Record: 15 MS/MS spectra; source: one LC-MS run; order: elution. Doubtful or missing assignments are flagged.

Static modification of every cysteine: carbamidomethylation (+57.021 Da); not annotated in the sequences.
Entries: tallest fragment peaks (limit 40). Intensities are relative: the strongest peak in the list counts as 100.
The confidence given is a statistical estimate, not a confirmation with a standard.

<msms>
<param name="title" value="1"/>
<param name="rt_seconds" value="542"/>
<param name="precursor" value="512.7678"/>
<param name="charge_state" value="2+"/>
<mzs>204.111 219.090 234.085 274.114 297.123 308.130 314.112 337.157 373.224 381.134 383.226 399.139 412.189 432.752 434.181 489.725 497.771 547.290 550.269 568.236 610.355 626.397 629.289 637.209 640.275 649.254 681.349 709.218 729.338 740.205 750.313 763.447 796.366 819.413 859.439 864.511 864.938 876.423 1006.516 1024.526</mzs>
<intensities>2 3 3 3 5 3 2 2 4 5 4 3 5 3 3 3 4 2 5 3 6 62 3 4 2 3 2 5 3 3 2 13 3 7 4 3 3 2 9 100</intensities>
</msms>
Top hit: CTHPAGLIR
How sure: very weak, 35%
Also possible: none
Fragment assignments: prec (1024.526); y6 (626.397); y7 (763.447); b3-H2O (381.134); b3 (399.139); a2 (234.085); y8 2+ (432.752); y8 (864.511)

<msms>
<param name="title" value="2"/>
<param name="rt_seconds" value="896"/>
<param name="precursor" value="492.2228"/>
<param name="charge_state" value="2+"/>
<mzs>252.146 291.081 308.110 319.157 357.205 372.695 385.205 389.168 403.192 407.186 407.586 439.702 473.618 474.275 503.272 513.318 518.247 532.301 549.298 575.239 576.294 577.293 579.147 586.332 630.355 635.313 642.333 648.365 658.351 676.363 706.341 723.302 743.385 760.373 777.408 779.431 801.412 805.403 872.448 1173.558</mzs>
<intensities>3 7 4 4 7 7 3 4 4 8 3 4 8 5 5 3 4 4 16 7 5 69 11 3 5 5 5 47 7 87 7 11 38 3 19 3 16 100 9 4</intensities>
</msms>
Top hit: KYDGIVEC
How sure: moderate, 75%
Also possible: none
Fragment assignments: b7 (805.403); b6 (676.363); b5 (577.293); b3 (407.186); b6-H2O (658.351); internal-DGIV (385.205)

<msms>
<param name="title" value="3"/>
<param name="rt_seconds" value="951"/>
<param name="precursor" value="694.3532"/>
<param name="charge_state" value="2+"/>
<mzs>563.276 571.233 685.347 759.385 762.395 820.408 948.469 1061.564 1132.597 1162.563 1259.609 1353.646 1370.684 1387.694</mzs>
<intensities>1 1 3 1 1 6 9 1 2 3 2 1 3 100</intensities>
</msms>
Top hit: KPADITELDETR
How sure: weak, 60%
Also possible: none
Fragment assignments: prec-H2O 2+ (685.347); y10 (1162.563); y11 (1259.609)

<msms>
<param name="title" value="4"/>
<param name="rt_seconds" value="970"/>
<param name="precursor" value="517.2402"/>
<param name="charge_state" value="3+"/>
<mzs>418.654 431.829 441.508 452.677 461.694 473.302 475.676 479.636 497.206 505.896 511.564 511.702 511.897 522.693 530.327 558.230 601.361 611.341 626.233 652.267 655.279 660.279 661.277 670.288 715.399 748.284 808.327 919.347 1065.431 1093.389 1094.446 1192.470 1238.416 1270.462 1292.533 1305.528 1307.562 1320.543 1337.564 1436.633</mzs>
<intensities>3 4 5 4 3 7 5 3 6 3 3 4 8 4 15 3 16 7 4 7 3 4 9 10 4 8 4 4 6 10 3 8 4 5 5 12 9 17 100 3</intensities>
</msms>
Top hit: IVPQQESNAGLNVK and an iron(III) ion in place of three protons (+52.911 Da), position not fixed by the fragments
How sure: strong, 90%
Also possible: none
Fragment assignments: y12 (1337.564); y12-NH3 (1320.543); y6 (601.361); y5 (530.327); b6 (748.284); y4 (473.302); y7 (715.399); y12-H2O 2+ (660.279); y13 (1436.633); y10-H2O (1094.446); prec-NH3 3+ (511.564)

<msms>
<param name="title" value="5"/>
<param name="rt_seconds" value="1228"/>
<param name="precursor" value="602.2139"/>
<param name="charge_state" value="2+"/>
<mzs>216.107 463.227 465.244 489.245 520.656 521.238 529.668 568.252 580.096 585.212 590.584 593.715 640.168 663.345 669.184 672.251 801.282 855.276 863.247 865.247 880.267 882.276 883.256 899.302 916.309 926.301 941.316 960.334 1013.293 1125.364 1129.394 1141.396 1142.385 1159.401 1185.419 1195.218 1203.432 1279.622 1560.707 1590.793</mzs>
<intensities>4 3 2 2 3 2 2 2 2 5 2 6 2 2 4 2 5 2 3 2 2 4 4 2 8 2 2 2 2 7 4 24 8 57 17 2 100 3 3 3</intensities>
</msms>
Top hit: GWDEGVTQMK with an iron(III) ion in place of three protons (+52.911 Da) (unlocalised)
How sure: weak, 40%
Also possible: none
Fragment assignments: prec (1203.432); prec-NH3 2+ (593.715); y9-NH3 (1129.394); y8 (960.334); y6 (663.345); b8 (926.301); y4-H2O (489.245); b5-H2O (580.096)

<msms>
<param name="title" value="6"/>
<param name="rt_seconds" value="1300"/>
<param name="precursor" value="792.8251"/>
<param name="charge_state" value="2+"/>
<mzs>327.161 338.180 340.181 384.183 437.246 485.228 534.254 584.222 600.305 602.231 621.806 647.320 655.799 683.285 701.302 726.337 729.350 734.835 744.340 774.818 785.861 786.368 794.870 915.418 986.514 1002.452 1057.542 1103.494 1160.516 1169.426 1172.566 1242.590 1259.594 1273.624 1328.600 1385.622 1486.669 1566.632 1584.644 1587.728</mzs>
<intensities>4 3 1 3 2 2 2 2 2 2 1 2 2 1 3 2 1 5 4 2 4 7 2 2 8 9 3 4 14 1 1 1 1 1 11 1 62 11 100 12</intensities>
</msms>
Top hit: TGS[Phospho]VGTSEGEYVYR
How sure: strong, 95%
Also possible: T[Phospho]GSVGTSEGEYVYR (very weak, 5%)
Modifications: phosphorylation on S3
Molecular formula: C64H98N17O28P
Residues the ladder does not order: T1-S3, Y13-R14
Fragment assignments (best match): prec (1584.644); y10 (1160.516); y12-H3PO4 (1328.600); y8 (1002.452); y6 (786.368); y9 (1103.494); b4-H3PO4 (327.161); b8-H3PO4 (701.302); y2 (338.180); b5-H3PO4 (384.183); b6-H3PO4 (485.228); y7 (915.418); y3 (437.246); y4 (600.305); y11 (1259.594); y5 (729.350); y13-H3PO4 (1385.622)

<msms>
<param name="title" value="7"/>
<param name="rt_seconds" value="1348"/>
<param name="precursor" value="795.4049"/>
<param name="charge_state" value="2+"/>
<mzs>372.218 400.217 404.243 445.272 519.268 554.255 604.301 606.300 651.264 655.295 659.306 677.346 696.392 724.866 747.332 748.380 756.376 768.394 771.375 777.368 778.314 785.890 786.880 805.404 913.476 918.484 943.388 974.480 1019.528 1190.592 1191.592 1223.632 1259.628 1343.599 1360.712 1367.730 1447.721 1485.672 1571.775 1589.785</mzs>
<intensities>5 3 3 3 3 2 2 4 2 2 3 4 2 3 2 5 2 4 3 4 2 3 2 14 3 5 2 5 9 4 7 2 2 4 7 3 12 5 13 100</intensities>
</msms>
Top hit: AASGLGNTLGAASDTVGK
How sure: very strong, 99%
Also possible: none
Modifications: none
Molecular formula: C65H112N20O26
Specificity: one end was not made by the enzyme
Residues the ladder does not order: G4-L5, G6-N7, T15-K18
Fragment assignments: y9 (805.404); y16 (1447.721); y11 (1019.528); y15 (1360.712); y8 (748.380); y10 (918.484); y7 (677.346); y6 (606.300); y13 (1190.592); b9-NH3 (768.394); y5 (519.268); b11 (913.476); y4 (404.243); b5 (400.217); b8-NH3 (655.295); b7-NH3 (554.255); prec-NH3 2+ (786.880)

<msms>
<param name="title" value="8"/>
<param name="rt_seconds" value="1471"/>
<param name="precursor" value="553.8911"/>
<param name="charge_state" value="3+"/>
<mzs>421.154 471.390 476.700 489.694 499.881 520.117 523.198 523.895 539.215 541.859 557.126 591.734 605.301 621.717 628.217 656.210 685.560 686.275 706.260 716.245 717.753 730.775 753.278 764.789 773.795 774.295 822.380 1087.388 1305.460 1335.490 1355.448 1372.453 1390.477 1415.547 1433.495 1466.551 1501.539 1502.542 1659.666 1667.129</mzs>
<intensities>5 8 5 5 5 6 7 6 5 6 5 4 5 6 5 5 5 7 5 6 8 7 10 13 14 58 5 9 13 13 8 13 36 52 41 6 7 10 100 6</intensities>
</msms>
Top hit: ILEEATELCDANTK, carrying an iron(III) ion in place of three protons (+52.911 Da) at an undetermined site
How sure: very weak, 35%
Also possible: none
Fragment assignments: prec (1659.666); y12 (1433.495); y13 2+ (773.795); y13-H2O 2+ (764.789)

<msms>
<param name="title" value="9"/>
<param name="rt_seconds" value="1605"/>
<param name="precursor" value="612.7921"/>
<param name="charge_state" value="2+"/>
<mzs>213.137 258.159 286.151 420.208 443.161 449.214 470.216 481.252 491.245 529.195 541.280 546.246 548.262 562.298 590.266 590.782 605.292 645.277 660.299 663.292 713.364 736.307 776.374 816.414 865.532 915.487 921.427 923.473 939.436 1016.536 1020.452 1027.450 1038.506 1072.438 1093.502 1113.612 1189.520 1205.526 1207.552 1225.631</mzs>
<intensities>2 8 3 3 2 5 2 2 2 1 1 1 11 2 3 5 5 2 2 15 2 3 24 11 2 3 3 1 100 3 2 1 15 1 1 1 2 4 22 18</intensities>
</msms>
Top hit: WVYLDGATDGK
How sure: very strong, 99%
Also possible: none
Modifications: none
Molecular formula: C56H81N13O18
Specificity: one end was not made by the enzyme
Residues the ladder does not order: T8-K11
Fragment assignments: y9 (939.436); y8 (776.374); y10 (1038.506); y7 (663.292); y6 (548.262); a2 (258.159); b3 (449.214); y9-H2O (921.427); b2 (286.151); y4 (420.208); y9 2+ (470.216); b4 (562.298); y7-H2O (645.277); y5 (491.245)

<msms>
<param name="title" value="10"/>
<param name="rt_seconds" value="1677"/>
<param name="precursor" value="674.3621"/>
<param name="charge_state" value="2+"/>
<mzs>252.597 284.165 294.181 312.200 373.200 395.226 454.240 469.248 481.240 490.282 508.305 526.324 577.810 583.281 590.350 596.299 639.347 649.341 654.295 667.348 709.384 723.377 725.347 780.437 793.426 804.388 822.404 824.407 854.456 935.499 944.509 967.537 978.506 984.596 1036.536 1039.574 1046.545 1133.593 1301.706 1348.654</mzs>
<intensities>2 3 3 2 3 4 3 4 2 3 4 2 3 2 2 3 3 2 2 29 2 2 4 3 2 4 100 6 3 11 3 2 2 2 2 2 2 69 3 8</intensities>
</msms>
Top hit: TLPTIPAAEVQAH
How sure: very strong, 99%
Also possible: none
Modifications: none
Molecular formula: C60H98N16O19
Specificity: one end was not made by the enzyme
Residues the ladder does not order: T1-L2, V10-H13
Fragment assignments: y8 (822.404); y11 (1133.593); y9 (935.499); y7 (725.347); y8-H2O (804.388); b5-H2O (508.305); b4-H2O (395.226); internal-PAAEVQ (596.299); b3-H2O (294.181); y4 (454.240); y10 (1036.536); y5 (583.281); b5 (526.324)

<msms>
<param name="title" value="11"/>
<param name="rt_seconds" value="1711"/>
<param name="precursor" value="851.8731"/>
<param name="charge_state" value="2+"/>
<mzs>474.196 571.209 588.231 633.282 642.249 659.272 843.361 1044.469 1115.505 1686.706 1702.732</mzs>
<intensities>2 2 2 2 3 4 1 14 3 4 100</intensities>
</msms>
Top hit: PDFNNAPWQEDVDR
How sure: strong, 90%
Also possible: none
Modifications: none
Molecular formula: C74H103N21O26
Residues the ladder does not order: P1-N4, P7-Q9, E10-R14
Fragment assignments: prec (1702.732); y8 (1044.469); b6 (659.272); y9 (1115.505); b6-NH3 (642.249); b5-NH3 (571.209); b4 (474.196); y5 (633.282); b5 (588.231); prec-NH3 2+ (843.361)

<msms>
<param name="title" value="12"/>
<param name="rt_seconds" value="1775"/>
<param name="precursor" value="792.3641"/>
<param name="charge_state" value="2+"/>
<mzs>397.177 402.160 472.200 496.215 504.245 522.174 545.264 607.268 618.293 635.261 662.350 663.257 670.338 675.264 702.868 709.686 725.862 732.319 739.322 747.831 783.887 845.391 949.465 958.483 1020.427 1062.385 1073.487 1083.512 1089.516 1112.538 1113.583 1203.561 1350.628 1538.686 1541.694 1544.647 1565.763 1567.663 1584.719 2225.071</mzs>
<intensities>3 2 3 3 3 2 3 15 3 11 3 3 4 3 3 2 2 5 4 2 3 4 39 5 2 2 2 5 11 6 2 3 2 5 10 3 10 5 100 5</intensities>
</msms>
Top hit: LGDGEYPLIDNPSGH
How sure: strong, 90%
Also possible: none
Modifications: none
Molecular formula: C69H102N18O25
Specificity: one end was not made by the enzyme
Residues the ladder does not order: L1-E5, P12-H15
Fragment assignments: y9 (949.465); a6 (607.268); b6 (635.261); y10 (1112.538); b7 (732.319); b9 (958.483); y7 (739.322); b8 (845.391); y4 (397.177); b5 (472.200); b10 (1073.487)

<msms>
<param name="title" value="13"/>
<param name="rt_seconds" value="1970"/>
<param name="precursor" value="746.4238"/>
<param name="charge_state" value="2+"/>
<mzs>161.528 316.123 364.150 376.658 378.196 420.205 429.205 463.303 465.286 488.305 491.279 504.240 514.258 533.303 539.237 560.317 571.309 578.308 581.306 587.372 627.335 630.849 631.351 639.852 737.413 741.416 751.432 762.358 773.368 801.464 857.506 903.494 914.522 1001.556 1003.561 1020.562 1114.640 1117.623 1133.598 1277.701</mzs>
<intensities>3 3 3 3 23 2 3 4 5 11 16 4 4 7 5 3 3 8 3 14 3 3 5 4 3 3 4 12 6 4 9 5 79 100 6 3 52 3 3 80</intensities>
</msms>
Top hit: TIYLSGGNVVLLDK
How sure: very strong, 99%
Also possible: none
Modifications: none
Molecular formula: C68H114N16O21
Specificity: one end was not made by the enzyme
Residues the ladder does not order: T1-I2, G7-V9, L12-K14
Fragment assignments: y10 (1001.556); y12 (1277.701); y9 (914.522); y11 (1114.640); b3 (378.196); b4 (491.279); y5 (587.372); y4 (488.305); y8 (857.506); b5 (578.308); internal-SGGN (316.123); prec-H2O 2+ (737.413); b11 (1117.623); y12-NH3 2+ (630.849)

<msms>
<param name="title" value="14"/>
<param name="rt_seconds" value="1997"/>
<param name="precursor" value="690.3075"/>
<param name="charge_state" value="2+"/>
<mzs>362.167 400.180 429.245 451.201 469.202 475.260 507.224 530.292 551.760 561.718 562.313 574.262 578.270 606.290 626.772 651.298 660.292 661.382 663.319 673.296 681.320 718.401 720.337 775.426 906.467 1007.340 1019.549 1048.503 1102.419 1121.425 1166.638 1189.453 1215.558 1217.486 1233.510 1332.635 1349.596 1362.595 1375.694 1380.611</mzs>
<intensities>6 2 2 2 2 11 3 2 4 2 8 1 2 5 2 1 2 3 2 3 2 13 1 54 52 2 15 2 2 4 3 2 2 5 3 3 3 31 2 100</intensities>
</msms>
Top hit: unidentified

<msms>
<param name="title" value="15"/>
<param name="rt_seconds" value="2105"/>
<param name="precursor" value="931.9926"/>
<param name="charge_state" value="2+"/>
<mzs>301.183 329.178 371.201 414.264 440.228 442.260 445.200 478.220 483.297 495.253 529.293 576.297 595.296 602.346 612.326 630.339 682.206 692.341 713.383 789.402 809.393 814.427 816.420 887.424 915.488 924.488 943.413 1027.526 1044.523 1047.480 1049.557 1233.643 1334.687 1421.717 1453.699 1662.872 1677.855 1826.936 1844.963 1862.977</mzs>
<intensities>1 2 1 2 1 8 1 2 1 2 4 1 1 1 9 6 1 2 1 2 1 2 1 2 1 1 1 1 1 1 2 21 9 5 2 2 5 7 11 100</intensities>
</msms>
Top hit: IATGVSTPSPLFTLTSDR
How sure: strong, 90%
Also possible: none
Modifications: none
Molecular formula: C82H135N21O28
Specificity: one end was not made by the enzyme
Residues the ladder does not order: I1-T3, G4-V5, P8-S9, P10-F12, T13-L14, T15-R18
Fragment assignments: prec (1862.977); y11 (1233.643); b7-H2O (612.326); y12 (1334.687); b5 (442.260); b7 (630.339); y13 (1421.717); b6 (529.293); b9 (814.427); y6 (692.341); internal-ATGV (329.178); y15 2+ (789.402); y4 (478.220); y9 (1049.557); a7 (602.346)

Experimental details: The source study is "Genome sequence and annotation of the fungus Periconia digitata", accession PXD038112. organism=Periconia digitata. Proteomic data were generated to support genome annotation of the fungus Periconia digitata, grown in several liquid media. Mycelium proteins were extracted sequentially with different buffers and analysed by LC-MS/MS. Sample details: strain: Y3 (CNCM I-4278); material: mycelium. Digestion was done with trypsin. Analysis was carried out on timsTOF Pro.